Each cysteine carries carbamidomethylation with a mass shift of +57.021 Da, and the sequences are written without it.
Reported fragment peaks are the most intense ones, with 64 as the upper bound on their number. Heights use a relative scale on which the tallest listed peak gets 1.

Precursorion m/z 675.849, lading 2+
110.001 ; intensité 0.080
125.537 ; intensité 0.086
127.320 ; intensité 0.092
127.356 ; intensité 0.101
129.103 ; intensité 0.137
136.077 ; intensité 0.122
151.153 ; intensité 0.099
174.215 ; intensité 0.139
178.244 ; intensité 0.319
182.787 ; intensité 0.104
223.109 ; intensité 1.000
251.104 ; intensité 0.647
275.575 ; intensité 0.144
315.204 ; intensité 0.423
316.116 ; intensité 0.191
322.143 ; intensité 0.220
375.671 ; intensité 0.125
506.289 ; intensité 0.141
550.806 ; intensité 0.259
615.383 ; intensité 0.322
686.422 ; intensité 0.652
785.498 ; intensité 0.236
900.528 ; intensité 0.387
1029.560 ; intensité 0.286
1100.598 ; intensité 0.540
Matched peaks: a2 = 223.109, y7 = 686.422, b2 = 251.104, y11 = 1100.598, y3 = 315.204, y9 = 900.528, y6 = 615.383, y10 = 1029.560, y11²⁺ = 550.806, y8 = 785.498, b3 = 322.143, int AED = 316.116, y1-H2O = 129.103, Y immonium = 136.077
Sequence: SYAEDVAATKPAK, confident
Formula: C59H95N15O21
Share of listed intensity explained: 79%
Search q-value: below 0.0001
Source protein: HMG (hmg-11, G5EEL9)
Protein's organism: Caenorhabditis elegans
Neutral mass: 1349.683 Da
Residues whose order the peaks leave open: S1-Y2, A8-K10, P11-K13

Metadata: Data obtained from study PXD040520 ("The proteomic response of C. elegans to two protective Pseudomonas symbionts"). Taxonomy: Caenorhabditis elegans. Recorded for this sample: material: whole body; genotype: wild type; treatment: Pseudomonas lurida MYb11; time: 12 h post L4 (young adult); medium: peptone-free medium plates. Protease used: trypsin. Fragmentation: HCD; instrument: Orbitrap Fusion Lumos.